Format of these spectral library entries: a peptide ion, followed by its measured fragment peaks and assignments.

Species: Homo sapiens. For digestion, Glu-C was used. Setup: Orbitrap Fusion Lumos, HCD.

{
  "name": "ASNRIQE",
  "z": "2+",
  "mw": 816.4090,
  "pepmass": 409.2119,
  "ions": [[72.081,10],[74.060,6],[83.061,20],[84.045,51,"immonium E-H2O"],[84.081,23],[86.060,6],[86.097,46,"immonium L/I"],[87.055,11,"immonium N"],[101.071,31,"immonium Q"],[102.055,23,"immonium E"],[110.072,7],[112.087,10,"immonium R-NH3"],[113.071,25],[119.082,44],[122.082,3],[129.102,42],[130.050,34,"y(1)-H2O"],[131.082,71,"a(2)"],[136.076,4],[139.098,4],[144.063,13],[145.097,6],[148.061,69,"y(1)"],[157.109,7],[159.077,49,"b(2)"],[178.257,17],[199.181,6],[200.140,4],[202.083,4,"int. SN"],[212.103,4],[213.087,4],[215.114,9,"b(4)²⁺"],[222.140,5],[226.155,4],[227.049,12],[234.091,14],[241.082,26],[242.150,7,"int. IQ"],[248.161,8],[249.146,4],[254.125,11],[257.659,30],[258.109,36,"y(2)-H2O"],[259.093,37,"y(2)-NH3"],[262.086,30],[270.138,4],[271.152,10,"int. NR"],[276.119,11,"y(2)"],[278.172,4],[280.169,7],[290.081,6],[293.184,7],[294.167,5],[308.091,20],[312.682,4],[337.210,17],[341.157,7],[347.195,4],[348.086,4],[356.241,4],[358.184,15,"int. SNR"],[361.244,5],[367.208,4],[381.219,4],[384.235,5,"int. NRI"],[391.184,6],[392.168,8],[401.227,8,"a(4)"],[401.262,6],[411.209,4,"b(4)-H2O"],[412.194,5,"b(4)-NH3"],[429.221,86,"b(4)"],[443.273,8],[454.241,6],[471.268,14,"int. SNRI"],[484.299,8],[488.294,7],[512.294,15,"int. NRIQ"],[514.310,26,"a(5)"],[528.279,10,"y(4)-NH3"],[530.305,6],[540.253,6],[542.305,37,"b(5)"],[545.304,15,"y(4)"],[559.332,9],[571.332,4],[582.301,4],[599.326,19],[625.294,4],[641.335,4,"y(5)-H2O"],[642.320,36,"y(5)-NH3"],[642.370,14,"a(6)"],[659.347,100,"y(5)"],[670.363,30,"b(6)"],[711.342,8],[728.368,10,"y(6)-H2O"],[729.353,36,"y(6)-NH3"],[739.337,5],[746.379,80,"y(6)"],[756.362,11]]
}
Confidence in the match: 99%

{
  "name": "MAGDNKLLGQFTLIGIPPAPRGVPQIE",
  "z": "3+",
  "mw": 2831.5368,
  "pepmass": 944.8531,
  "ions": [[110.071,2],[120.081,7,"immonium F"],[129.102,7],[136.076,3],[148.060,4,"y(1)"],[173.128,2],[178.248,2],[178.258,12],[186.087,2,"int. GQ"],[199.181,2],[201.123,2],[203.085,3,"b(2)"],[212.103,2],[215.139,2,"int. TL"],[226.119,5,"int. PQ"],[226.155,2],[245.113,2],[247.129,2],[261.145,3,"y(2)"],[266.150,2,"int. PPA"],[284.197,2,"int. LLG"],[297.156,7],[325.151,8],[325.187,2,"int. VPQ"],[342.130,5],[344.198,2],[394.005,3],[438.236,3],[450.757,4],[453.247,2],[486.257,6,"y(4)"],[507.300,4],[514.764,2,"b(10)²⁺"],[515.265,3],[532.298,2,"y(10)²⁺"],[538.251,3],[572.317,2,"y(11)-NH3²⁺"],[580.825,31,"y(11)²⁺"],[602.352,9],[616.810,2],[617.271,3,"b(6)"],[629.817,10,"b(12)-H2O²⁺"],[630.317,12,"b(12)-H2O²⁺ isotope"],[638.822,6,"b(12)²⁺"],[639.324,8,"b(12)²⁺ isotope"],[642.362,2],[660.371,2],[672.362,2],[672.861,2],[675.393,3],[686.360,4,"b(13)-H2O²⁺"],[686.860,5,"b(13)-H2O²⁺ isotope"],[695.363,2,"b(13)²⁺"],[695.865,3,"b(13)²⁺ isotope"],[705.048,4],[714.870,2],[715.370,2],[715.434,2],[725.936,3],[726.437,9],[730.357,4,"b(7)"],[763.413,2],[771.912,2],[780.412,2,"b(15)²⁺"],[780.917,3,"b(15)²⁺ isotope"],[782.978,2],[783.476,2],[843.440,8,"b(8)"],[895.500,5,"y(8)"],[900.497,4],[962.514,2],[966.538,2,"y(9)"],[967.540,2],[986.600,2],[1008.469,3],[1013.583,3],[1016.980,2],[1028.520,4,"b(10)"],[1063.589,9,"y(10)"],[1127.674,2],[1143.625,4,"y(11)-NH3"],[1160.643,100,"y(11)"],[1174.654,2],[1176.589,2],[1188.542,2],[1259.635,2],[1273.729,3,"y(12)"],[1276.628,2,"b(12)"],[1330.748,9,"y(13)"],[1331.751,11,"y(13) isotope"],[1389.717,3,"b(13)"],[1390.718,3,"b(13) isotope"],[1443.828,2,"y(14)"],[1444.829,4],[1450.864,3],[1451.865,11],[1559.824,2,"b(15)"],[1560.828,4],[1672.914,2,"b(16)"],[1673.911,6]]
}
Confidence in the match: 99%

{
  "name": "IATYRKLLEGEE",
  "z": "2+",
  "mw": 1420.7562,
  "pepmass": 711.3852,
  "ions": [[100.076,5],[102.055,5,"immonium E"],[110.071,42],[115.087,5],[120.081,10],[129.102,100],[130.050,7,"y(1)-H2O"],[136.076,10,"immonium Y"],[145.097,7],[148.061,24,"y(1)"],[157.134,14,"a(2)"],[169.097,4],[171.077,5],[171.113,6],[173.092,8],[173.129,5],[178.257,50],[183.149,26],[185.092,5],[185.128,18,"b(2)"],[185.165,5],[187.072,9],[189.087,4],[200.140,4],[211.144,16],[226.156,5],[228.171,11],[239.114,6],[240.135,5],[241.082,7],[242.187,6],[243.134,5],[245.114,7],[248.115,8],[258.109,5],[259.093,17,"y(2)-H2O"],[266.125,10],[266.161,21],[274.130,8],[285.120,4],[292.141,9],[298.104,6],[310.151,19],[310.213,5],[316.113,5,"y(3)-H2O"],[334.124,5,"y(3)"],[438.248,8],[447.229,9],[456.234,14],[463.168,5,"y(4)"],[512.777,4],[516.796,4],[523.303,5],[532.305,7],[544.829,5,"b(9)²⁺"],[574.852,10],[588.849,10],[590.826,6],[591.330,7],[605.341,5,"b(5)"],[617.359,9],[619.326,10,"y(10)²⁺"],[623.861,6],[637.860,10,"b(11)²⁺"],[643.692,7],[644.021,6],[644.357,4],[646.337,5,"y(11)-NH3²⁺"],[646.866,4],[647.368,5],[654.842,7,"y(11)²⁺"],[655.344,12],[659.906,5],[665.888,4],[673.903,10],[702.382,17,"p-H2O²⁺"],[702.885,23,"p-H2O²⁺ isotope"],[703.406,7],[733.437,8,"b(6)"],[734.384,4],[796.396,9],[814.408,8],[815.401,7],[817.432,5,"y(7)"],[821.463,4],[846.522,13,"b(7)"],[904.527,8],[935.506,7],[949.567,6],[959.605,17,"b(8)"],[975.460,4],[975.565,6],[1024.542,4],[1088.645,8,"b(9)"],[1090.586,9],[1105.613,13],[1136.592,6,"y(9)"],[1161.628,7],[1180.650,13],[1237.643,11,"y(10)"]]
}
Confidence in the match: 99%